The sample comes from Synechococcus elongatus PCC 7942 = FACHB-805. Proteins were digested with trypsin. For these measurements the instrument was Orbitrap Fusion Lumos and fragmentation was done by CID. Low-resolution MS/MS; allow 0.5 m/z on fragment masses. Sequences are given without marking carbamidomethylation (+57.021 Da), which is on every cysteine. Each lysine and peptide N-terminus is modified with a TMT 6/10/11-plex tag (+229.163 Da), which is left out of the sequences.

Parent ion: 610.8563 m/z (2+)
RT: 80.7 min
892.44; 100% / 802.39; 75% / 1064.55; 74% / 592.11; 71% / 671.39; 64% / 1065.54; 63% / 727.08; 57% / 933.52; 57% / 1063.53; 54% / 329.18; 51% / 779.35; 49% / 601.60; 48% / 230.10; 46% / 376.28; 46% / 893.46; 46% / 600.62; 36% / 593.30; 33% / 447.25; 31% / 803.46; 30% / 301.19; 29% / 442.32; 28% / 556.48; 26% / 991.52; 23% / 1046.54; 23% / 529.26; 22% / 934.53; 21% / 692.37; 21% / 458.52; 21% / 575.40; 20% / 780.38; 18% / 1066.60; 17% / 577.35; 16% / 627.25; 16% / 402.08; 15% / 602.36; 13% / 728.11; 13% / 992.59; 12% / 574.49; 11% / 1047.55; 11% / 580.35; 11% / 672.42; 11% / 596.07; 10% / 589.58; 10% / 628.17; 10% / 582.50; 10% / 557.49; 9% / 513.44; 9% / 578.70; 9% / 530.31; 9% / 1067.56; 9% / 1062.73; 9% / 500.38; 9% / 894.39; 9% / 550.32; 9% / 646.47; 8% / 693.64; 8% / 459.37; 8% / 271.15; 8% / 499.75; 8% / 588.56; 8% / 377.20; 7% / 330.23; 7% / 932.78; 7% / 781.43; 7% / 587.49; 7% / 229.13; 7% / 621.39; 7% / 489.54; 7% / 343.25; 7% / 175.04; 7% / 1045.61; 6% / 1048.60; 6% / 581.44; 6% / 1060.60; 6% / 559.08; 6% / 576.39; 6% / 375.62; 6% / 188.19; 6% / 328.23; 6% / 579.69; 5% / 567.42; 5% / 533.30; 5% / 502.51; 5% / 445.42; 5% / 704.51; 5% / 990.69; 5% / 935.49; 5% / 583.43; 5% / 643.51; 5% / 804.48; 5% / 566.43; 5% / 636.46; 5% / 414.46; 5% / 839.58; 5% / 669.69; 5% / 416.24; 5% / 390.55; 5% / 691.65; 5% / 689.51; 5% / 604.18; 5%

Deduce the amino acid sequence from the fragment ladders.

For precursor m/z 610.8563 and charge 2+: neutral mass 1219.698 Da.

y series, C-terminal residue first, counted from water plus a proton (19.018):
y1 175.04: +156.02 = R
y? 550.32: +375.28 = an unassigned stretch
y? 621.39: +71.07 = A
y? 692.37: +70.98 = A
y? 779.35: +86.98 = S
y? 892.44: +113.09 = L/I
Last y ion to whole peptide (MH+): 328.27 = V with the terminal +229.16

b ladder, starting at 1.007 for a proton, read from the N-terminus:
b1 329.18: +328.17 = V with the terminal +229.16
b2 442.32: +113.14 = L/I
b3 529.26: +86.94 = S
b5 671.39: +142.13 = maybe A + A
b6 802.39: +131.00 = M
b7 933.52: +131.13 = M
b8 1046.54: +113.02 = L/I
Delta (MH+ - H2O - last b): 156.15 = R

The match is VLSAAMMLR (calculated mass 1219.698 Da). The ladders do not distinguish L from I.

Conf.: very high, 99%
Ion assignments:
ion	m/z
y1	175.04
y4	550.32
y5	621.39
y6	692.37
y7	779.35
y8	892.44
b1	329.18
b2	442.32
b3	529.26
b5	671.39
b6	802.39
b7	933.52
b8	1046.54
y2-NH3	271.15
y4-NH3	533.30
y5-NH3	604.18
a1	301.19
precursor-H2O++	601.60
b3 M+1	530.31
b5 M+1	672.42
y7 M+1	780.38
b6 M+1	803.46
y8 M+1	893.46
b7 M+1	934.53
b8 M+1	1047.55